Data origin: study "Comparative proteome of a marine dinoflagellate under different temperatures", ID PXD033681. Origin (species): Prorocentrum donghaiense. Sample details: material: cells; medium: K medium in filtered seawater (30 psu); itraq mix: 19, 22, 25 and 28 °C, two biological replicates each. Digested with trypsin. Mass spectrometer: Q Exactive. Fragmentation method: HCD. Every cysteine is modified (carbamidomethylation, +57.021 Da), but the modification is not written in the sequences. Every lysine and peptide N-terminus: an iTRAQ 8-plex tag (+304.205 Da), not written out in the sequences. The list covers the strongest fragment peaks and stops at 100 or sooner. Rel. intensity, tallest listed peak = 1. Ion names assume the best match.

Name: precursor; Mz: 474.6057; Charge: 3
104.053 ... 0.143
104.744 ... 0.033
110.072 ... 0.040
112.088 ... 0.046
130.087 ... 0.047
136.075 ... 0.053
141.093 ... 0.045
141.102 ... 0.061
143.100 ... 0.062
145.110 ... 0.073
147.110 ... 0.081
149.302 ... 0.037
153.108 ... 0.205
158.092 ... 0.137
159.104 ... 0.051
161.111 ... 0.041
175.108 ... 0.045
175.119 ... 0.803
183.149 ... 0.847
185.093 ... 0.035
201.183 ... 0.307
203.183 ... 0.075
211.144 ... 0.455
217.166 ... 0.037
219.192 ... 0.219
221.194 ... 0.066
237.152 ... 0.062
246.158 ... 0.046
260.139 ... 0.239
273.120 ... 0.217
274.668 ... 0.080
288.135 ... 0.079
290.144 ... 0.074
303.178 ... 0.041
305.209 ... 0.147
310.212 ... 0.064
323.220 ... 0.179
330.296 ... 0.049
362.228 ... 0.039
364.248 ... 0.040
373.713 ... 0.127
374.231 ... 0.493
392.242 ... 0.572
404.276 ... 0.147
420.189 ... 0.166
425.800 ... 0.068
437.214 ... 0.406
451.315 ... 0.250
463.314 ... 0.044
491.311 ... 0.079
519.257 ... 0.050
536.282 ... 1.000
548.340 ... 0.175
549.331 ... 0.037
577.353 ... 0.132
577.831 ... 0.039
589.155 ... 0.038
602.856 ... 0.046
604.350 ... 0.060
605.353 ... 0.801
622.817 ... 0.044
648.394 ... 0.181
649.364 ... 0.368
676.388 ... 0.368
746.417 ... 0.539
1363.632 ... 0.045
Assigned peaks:
* 536.282 = y4
* 183.149 = internal PI-CO
* 175.119 = y1
* 605.353 = b4
* 392.242 = b1
* 746.417 = y6
* 211.144 = internal PI
* 437.214 = y3
* 676.388 = b5
* 649.364 = y5
* 273.120 = y2-NH3
* 648.394 = a5
* 548.340 = b3
* 420.189 = y3-NH3
* 305.209 = tag ion
* 158.092 = y1-NH3
* 373.713 = y6^2
* 491.311 = b2
* 290.144 = y2
* 310.212 = internal PIV
* 519.257 = y4-NH3
* 112.088 = immonium R-NH3
* 463.314 = a2
* 364.248 = a1
Assignment: SVGGAPIVFDR
Certainty: confident, 99%
Modified residues: only the fixed ones; Share of listed intensity explained: 66%; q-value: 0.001